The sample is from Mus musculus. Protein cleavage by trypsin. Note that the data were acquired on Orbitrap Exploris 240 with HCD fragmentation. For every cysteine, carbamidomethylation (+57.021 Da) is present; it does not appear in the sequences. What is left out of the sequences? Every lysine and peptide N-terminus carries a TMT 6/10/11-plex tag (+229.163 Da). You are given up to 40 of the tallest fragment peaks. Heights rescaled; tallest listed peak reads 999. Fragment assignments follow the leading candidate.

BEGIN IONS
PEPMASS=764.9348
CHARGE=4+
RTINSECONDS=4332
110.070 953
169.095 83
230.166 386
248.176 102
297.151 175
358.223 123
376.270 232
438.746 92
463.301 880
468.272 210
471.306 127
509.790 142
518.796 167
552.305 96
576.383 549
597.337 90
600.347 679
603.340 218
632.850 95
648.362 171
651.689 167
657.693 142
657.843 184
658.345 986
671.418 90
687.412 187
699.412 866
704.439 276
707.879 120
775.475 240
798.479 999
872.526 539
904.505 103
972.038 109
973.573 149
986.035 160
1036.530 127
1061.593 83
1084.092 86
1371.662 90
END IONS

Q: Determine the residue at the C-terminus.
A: K, lysine.

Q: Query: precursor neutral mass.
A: 3055.710 Da; that is (m/z − 1.00728) times 4.

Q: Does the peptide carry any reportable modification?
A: No, none to report.

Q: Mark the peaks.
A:
ion	m/z
y1	376.270
y2	463.301
y3	576.383
y4	704.439
y5	775.475
y6	872.526
y7	973.573
y15²⁺	1061.593
b1	358.223
b2	471.306
b3	600.347
b4	699.412
b5	798.479
b6²⁺	468.272
b7²⁺	518.796
b9²⁺	632.850
b12²⁺	904.505
b12³⁺	603.340
b13²⁺	986.035
b13³⁺	657.693
y4-NH3	687.412
b7-H2O²⁺	509.790
b15-H2O²⁺	1084.092
a4	671.418
PA internal	169.095
PAQ internal	297.151
immonium H	110.070
tag ion	230.166

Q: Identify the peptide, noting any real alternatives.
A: QLEVVHTLDGKEYITPAQISK, 99%